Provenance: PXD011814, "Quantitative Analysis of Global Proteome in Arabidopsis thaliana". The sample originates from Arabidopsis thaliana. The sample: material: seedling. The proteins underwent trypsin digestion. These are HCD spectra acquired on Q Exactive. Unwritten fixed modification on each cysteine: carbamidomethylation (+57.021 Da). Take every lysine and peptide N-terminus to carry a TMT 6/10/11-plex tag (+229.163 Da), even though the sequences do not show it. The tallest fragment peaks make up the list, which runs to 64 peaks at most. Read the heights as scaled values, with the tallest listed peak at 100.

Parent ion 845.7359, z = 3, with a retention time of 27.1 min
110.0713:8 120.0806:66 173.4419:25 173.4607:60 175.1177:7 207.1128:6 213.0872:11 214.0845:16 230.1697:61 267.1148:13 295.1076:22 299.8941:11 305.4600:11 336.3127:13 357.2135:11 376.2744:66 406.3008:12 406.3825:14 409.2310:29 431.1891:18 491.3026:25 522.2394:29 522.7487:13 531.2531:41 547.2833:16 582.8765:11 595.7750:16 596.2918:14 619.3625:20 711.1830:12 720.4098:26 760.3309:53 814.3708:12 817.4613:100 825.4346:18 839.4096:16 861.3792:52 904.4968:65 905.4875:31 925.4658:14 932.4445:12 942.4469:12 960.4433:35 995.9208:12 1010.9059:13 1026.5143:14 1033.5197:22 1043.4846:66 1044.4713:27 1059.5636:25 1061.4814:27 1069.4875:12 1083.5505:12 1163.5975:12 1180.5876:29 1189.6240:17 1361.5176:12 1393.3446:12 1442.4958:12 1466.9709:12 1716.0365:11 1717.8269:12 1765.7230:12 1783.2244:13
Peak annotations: 120.0806: Imm-F; 230.1697: tag ion; 376.2744: y1; 409.2310: y5++; 491.3026: y2; 531.2531: b3; 619.3625: y3; 720.4098: y4; 760.3309: b6; 817.4613: y5; 861.3792: b7; 904.4968: y6; 932.4445: a8; 942.4469: b8-H2O; 960.4433: b8; 1033.5197: y7; 1043.4846: b9-H2O; 1061.4814: b9; 1163.5975: y8-NH3; 1180.5876: y8
Suggested sequence: ADDGGDTVTFM(+15.99)FESPTQDK (confidence 0.99)
Mods: oxidation on M11
Calculated monoisotopic mass: 2534.1888 Da
Error: -1.2 ppm
Matched intensity: 54%
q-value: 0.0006
From protein: Proliferating cellular nuclear antigen 1 (PCNA, Q9M7Q7)
Protein's organism: Arabidopsis thaliana
Residues whose order the peaks leave open: A1-D3, G4-D6, F10-M11